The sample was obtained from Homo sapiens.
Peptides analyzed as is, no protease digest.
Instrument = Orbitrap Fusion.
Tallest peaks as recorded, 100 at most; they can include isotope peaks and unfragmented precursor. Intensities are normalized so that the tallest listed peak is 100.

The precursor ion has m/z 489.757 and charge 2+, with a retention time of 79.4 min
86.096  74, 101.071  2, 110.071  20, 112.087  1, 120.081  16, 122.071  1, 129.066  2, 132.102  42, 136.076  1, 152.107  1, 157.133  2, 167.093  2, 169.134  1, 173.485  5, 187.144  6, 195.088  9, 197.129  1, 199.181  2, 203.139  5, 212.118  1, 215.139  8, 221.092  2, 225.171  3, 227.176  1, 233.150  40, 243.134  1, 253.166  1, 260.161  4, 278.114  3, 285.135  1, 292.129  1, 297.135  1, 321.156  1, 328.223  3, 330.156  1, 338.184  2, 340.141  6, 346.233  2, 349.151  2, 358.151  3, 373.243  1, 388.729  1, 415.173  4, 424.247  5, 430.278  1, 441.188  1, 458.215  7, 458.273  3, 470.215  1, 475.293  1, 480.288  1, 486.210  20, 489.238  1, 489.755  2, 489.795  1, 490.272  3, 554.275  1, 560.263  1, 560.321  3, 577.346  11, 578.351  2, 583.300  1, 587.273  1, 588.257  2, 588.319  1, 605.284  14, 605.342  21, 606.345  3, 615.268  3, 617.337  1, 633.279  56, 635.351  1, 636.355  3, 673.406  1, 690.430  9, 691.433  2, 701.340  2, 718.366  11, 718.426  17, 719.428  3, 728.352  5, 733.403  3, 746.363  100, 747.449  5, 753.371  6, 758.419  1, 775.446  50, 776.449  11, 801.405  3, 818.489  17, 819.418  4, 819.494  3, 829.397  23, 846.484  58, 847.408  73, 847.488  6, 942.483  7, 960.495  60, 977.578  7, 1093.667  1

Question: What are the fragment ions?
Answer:
132.102: y1
233.150: y2
346.233: y3
195.088: b2
358.151: b3
415.173: b4
486.210: b5
633.279: b6
746.363: b7
847.408: b8
215.139: y2-H2O
328.223: y3-H2O
475.293: y4-H2O
340.141: b3-H2O
615.268: b6-H2O
728.352: b7-H2O
829.397: b8-H2O
167.093: a2
330.156: a3
458.215: a5
605.284: a6
718.366: a7
819.418: a8
489.755: prec 2+
101.071: internal GA-CO
129.066: internal GA
221.092: internal GY
278.114: internal GYG
292.129: internal YGA
349.151: internal GYGA
86.096: immonium L/I
110.071: immonium H
120.081: immonium F
136.076: immonium Y

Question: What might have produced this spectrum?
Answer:
  HGYGAFLTL | 0.99
Apparently also in the isolation window: RLTSFIGAI/2 at m/z 489.29, with y2 203.139, y3 260.161, y4 373.243, b4 458.273, b5 605.342, b6 718.426, b7 775.446, b8 846.484